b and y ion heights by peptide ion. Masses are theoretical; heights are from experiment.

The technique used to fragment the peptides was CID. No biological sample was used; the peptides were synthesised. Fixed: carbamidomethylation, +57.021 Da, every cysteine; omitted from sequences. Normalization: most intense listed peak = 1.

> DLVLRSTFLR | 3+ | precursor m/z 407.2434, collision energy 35
229.118 0.27 (b2)
288.203 0.01 (y2)
299.190 0.02 (b5(2+))
312.179 0.04 (y5(2+))
328.187 0.12 (b3)
390.230 0.06 (y6(2+))
393.229 0.03 (b7(2+))
435.271 0.06 (y3)
446.772 0.41 (y7(2+))
496.306 1.00 (y8(2+))
623.351 0.01 (y5)

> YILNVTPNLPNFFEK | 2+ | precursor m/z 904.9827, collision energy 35
277.155 0.03 (b2)
390.239 0.02 (b3)
423.224 0.04 (y3)
504.282 0.04 (b4)
553.287 0.01 (y9(2+))
570.292 0.02 (y4)
603.350 0.23 (b5)
704.398 0.20 (b6)
710.367 0.02 (y12(2+))
766.909 0.19 (y13(2+))
781.388 0.35 (y6)
894.472 0.03 (y7)
1008.515 0.02 (y8)
1028.578 0.13 (b9)
1105.568 1.00 (y9)
1206.615 0.84 (y10)
1305.684 0.10 (y11)
1386.742 0.03 (b12)
1419.727 0.09 (y12)
1532.811 0.02 (y13)
1533.810 0.04 (b13)
1662.853 0.02 (b14)

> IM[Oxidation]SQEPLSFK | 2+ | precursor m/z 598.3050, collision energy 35
261.127 0.19 (b2)
294.181 0.08 (y2)
296.179 0.01 (y5(2+))
348.159 0.04 (b3)
381.213 0.12 (y3)
424.729 0.02 (y7(2+))
468.245 0.04 (y8(2+))
476.217 0.06 (b4)
494.297 0.02 (y4)
541.763 0.18 (y9(2+))
591.350 0.28 (y5)
605.260 0.04 (b5)
702.313 0.04 (b6)
720.393 0.14 (y6)
815.397 0.08 (b7)
848.451 0.10 (y7)
902.429 0.04 (b8)
935.483 1.00 (y8)
1049.497 0.05 (b9)
1082.519 0.03 (y9)

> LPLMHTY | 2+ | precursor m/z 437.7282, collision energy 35
182.081 0.05 (y1)
211.144 0.10 (b2)
283.129 0.10 (y2)
324.228 0.06 (b3)
332.660 0.07 (y5(2+))
347.191 0.05 (b6(2+))
381.186 1.00 (y6(2+))
420.188 0.08 (y3)
455.269 0.01 (b4)
551.228 0.05 (y4)
592.328 0.09 (b5)
664.312 0.24 (y5)
693.375 0.07 (b6)
761.365 0.21 (y6)

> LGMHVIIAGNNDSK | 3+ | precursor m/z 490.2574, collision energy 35
171.113 0.01 (b2)
175.090 0.01 (y3(2+))
234.145 0.09 (y2)
289.132 0.03 (y5(2+))
317.643 0.11 (y6(2+))
326.186 0.14 (b6(2+))
349.172 0.02 (y3)
353.162 0.40 (y7(2+))
382.728 0.23 (b7(2+))
409.704 0.22 (y8(2+))
418.247 0.61 (b8(2+))
439.212 0.02 (b4)
446.757 0.09 (b9(2+))
463.215 0.11 (y4)
466.246 0.03 (y9(2+))
503.779 0.02 (b10(2+))
515.780 0.02 (y10(2+))
538.281 0.08 (b5)
560.800 0.03 (b11(2+))
577.258 0.24 (y5)
584.309 0.02 (y11(2+))
618.314 0.16 (b12(2+))
634.279 1.00 (y6)
649.830 0.06 (y12(2+))
651.365 0.51 (b6)
661.830 0.05 (b13(2+))
678.340 0.13 (y13(2+))
705.316 0.73 (y7)
764.449 0.36 (b7)
818.400 0.13 (y8)
835.486 0.11 (b8)
892.507 0.01 (b9)

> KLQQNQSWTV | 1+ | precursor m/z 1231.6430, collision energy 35
370.245 0.03 (b3)
498.303 0.08 (b4)
612.346 0.11 (b5)
620.304 0.01 (y5)
734.347 0.02 (y6)
740.405 0.20 (b6)
827.437 0.23 (b7)
862.405 0.05 (y7)
990.464 0.07 (y8)
1013.516 1.00 (b8)
1103.548 0.06 (y9)
1114.564 0.77 (b9)